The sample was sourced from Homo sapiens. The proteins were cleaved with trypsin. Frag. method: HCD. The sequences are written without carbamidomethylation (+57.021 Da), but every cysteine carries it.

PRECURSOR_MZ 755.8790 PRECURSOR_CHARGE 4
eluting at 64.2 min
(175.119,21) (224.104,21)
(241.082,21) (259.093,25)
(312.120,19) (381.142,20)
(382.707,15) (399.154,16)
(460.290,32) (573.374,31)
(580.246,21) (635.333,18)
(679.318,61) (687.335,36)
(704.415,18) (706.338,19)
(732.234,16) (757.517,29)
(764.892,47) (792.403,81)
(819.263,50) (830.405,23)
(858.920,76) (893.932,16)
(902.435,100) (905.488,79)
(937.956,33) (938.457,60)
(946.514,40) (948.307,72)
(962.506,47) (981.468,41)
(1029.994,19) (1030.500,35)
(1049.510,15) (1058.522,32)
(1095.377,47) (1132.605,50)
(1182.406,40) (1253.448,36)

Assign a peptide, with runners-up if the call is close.
GDNVGHVIIGPSASGMGTTHWNQMLATLR (99%)

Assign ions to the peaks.
175.119: y1
460.290: y4
573.374: y5
580.246: b6
635.333: y10^2
679.318: b7
704.415: y6
764.892: y13^2
792.403: b8
830.405: y14^2
858.920: y15^2
893.932: y16-NH3^2
902.435: y16^2
905.488: b9
937.956: y17^2
938.457: y17^2 M+1
946.514: y8
962.506: b10
981.468: y18^2
1029.994: y19^2
1030.500: y19^2 M+1
1049.510: y20-H2O^2
1058.522: y20^2
1132.605: y9